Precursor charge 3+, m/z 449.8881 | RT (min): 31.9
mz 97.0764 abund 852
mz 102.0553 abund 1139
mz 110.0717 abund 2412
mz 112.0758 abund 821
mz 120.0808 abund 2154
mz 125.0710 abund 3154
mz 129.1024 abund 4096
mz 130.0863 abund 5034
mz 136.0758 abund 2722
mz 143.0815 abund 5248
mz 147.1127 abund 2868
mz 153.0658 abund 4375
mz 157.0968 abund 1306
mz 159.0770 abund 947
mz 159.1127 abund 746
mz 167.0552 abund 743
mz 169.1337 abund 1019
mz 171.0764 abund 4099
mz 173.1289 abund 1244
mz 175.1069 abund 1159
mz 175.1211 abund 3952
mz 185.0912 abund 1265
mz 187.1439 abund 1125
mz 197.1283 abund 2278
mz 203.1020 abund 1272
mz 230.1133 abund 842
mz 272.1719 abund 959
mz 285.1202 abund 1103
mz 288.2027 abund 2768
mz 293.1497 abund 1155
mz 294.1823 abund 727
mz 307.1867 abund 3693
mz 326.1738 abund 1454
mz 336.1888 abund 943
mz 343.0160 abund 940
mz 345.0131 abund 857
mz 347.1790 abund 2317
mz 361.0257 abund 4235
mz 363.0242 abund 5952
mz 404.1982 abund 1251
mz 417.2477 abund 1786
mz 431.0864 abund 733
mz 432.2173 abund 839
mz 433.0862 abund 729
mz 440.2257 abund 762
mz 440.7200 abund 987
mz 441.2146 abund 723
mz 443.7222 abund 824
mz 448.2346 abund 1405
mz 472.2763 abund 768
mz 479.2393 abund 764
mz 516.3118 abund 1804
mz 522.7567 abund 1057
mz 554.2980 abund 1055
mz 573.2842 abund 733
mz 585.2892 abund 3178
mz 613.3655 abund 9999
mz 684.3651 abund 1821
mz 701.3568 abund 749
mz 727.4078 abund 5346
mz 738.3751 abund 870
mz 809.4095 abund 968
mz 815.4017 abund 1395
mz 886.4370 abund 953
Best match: TTTSAAMVHC[Carbamidomethyl]LR, probability 99%
Modified residues: carbamidomethylation on C10
Elemental formula: C54H94N18O18S2
Matched intensity: 21%
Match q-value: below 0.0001
Taxon: Mus musculus
Order taken from the database: none
Explained peaks: 110.0717 [imm(H)], 175.1069 [a2], 175.1211 [y1], 185.0912 [b2-H2O], 203.1020 [b2], 230.1133 [int SAA], 288.2027 [y2], 293.1497 [y4^2+], 443.7222 [y7^2+], 448.2346 [y3], 479.2393 [y8^2+], 522.7567 [y9^2+], 573.2842 [y10^2+], 585.2892 [y4], 684.3651 [y5], 815.4017 [y6], 886.4370 [y7]

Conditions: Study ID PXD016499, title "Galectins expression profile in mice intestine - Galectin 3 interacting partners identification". The sample originates from Mus musculus. Sample details: strain: C57BL/6; material: jejunum enterocytes. Proteolysis was carried out with trypsin. Fragmentation: HCD.